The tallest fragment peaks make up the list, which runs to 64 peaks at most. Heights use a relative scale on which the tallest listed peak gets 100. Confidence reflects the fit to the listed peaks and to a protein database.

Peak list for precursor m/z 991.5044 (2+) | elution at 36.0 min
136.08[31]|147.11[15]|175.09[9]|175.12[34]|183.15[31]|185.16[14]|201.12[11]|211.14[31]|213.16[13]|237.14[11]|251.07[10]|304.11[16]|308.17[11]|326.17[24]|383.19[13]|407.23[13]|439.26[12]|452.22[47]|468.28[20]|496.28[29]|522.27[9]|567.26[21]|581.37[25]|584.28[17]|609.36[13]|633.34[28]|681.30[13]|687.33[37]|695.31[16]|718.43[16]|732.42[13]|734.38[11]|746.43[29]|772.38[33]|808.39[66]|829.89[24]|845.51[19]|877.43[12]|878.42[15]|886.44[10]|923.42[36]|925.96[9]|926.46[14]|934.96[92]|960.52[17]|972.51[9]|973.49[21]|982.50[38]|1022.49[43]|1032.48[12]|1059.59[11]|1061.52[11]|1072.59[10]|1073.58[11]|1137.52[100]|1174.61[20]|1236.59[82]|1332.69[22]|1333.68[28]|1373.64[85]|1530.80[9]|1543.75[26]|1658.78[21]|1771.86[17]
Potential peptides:
1) IPIDGLHVDVDLQDNYR | confident, 99%
PTMs: none
Molecular formula: C87H136N24O29
Calculated monoisotopic mass: 1980.9905 Da
Share of listed intensity explained: 78%
Residues whose order the peaks leave open: N15-Y16
Annotation: 1137.52: y9 | 934.96: y16^2+ | 1373.64: y11 | 1236.59: y10 | 808.39: y6 | 452.22: y3 | 1022.49: y8 | 982.50: prec-18^2+ | 687.33: y11^2+ | 923.42: y7 | 175.12: y1 | 772.38: y13^2+ | 211.14: b2 | 183.15: a2 | 136.08: Imm-Y | 496.28: b5 | 746.43: b7 | 633.34: int. PIDGLH | 1543.75: y13 | 581.37: a6 | 326.17: int. PID | 829.89: y14^2+ | 567.26: y4 | 1658.78: y14 | 468.28: a5 | 1174.61: b11 | 960.52: b9 | 1771.86: y15 | 695.31: y5 | 926.46: y16-17^2+ | 383.19: int. PIDG | 609.36: b6 | 439.26: b4 | 877.43: y15-18^2+ | 308.17: int. GLH | 1059.59: b10 | 237.14: int. HV | 886.44: y15^2+ | 1530.80: b14 | 925.96: y16-18^2+

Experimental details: In terms of species, the sample is from Pocillopora acuta. The protease here was trypsin. The instrument in this experiment was Q Exactive HF; ions were fragmented by HCD.